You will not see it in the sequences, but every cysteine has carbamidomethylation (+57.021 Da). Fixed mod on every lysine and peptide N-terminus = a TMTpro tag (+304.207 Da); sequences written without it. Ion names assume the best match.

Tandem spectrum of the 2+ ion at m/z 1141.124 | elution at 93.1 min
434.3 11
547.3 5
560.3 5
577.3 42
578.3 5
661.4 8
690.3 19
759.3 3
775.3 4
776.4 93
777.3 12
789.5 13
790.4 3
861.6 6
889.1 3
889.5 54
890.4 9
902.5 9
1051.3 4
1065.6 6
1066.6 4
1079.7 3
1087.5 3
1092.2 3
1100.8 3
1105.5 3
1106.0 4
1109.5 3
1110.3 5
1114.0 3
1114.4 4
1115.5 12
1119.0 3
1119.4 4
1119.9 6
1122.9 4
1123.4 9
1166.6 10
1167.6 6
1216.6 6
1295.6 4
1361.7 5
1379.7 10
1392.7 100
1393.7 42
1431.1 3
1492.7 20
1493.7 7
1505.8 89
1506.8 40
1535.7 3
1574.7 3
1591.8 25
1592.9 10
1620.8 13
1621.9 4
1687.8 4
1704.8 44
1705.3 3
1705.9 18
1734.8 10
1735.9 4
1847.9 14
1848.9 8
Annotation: 577.3 -> y5; 690.3 -> y6 +I; 789.5 -> y7 +V; 902.5 -> y8 +I; 1065.6 -> y9 +Y; 1166.6 -> y10 +T; 1295.6 -> y11 +E; 1392.7 -> y12 +P; 1505.8 -> y13 +L; 1620.8 -> y14 +D; 1734.8 -> y15 +N; 1847.9 -> y16 +L; 434.3 -> b1 +E; 547.3 -> b2 +L; 661.4 -> b3 +N; 776.4 -> b4 +D; 889.5 -> b5 +L; 1115.5 -> b7 +PE; 1216.6 -> b8 +T; 1379.7 -> b9 +Y; 1492.7 -> b10 +I; 1591.8 -> b11 +V; 1704.8 -> b12 +I; 560.3 -> y5-NH3; 759.3 -> b4-NH3; 1361.7 -> b9-H2O; 1574.7 -> b11-NH3; 1687.8 -> b12-NH3; 861.6 -> a5; 1087.5 -> a7; 578.3 -> y5 iso1; 777.3 -> b4 iso1; 790.4 -> y7 iso1; 890.4 -> b5 iso1; 1066.6 -> y9 iso1; 1167.6 -> y10 iso1; 1393.7 -> y12 iso1; 1493.7 -> b10 iso1; 1506.8 -> y13 iso1; 1592.9 -> b11 iso1; 1621.9 -> y14 iso1; 1735.9 -> y15 iso1; 1848.9 -> y16 iso1
Plausible peptides: {"ELNDLPETYIVIPAAYR": "near certain, 99%"}
Modified residues: only the fixed ones; Elemental formula: C99[13C]7H166N22[15N]2O31; Backbone bonds with an ion: 12 of 16; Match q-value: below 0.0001; Source protein: Chaperone protein DnaK (KY5_6294c, A0A291QIA0); Position in protein: 280-296; Species: Streptomyces formicae; Observed mass: 2280.233 Da; Order not shown by the fragments: P13-R17

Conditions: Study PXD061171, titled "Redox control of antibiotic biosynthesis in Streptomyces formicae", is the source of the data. Organism(s): Streptomyces formicae. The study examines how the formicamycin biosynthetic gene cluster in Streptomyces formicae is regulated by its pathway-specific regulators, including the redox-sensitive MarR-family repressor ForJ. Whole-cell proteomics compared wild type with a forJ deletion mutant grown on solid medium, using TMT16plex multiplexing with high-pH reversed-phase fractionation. Proteins were proteolysed with trypsin. Acquisition details: instrument Orbitrap Eclipse, fragmentation CID. The fragment scans are low resolution (about ±0.5 m/z).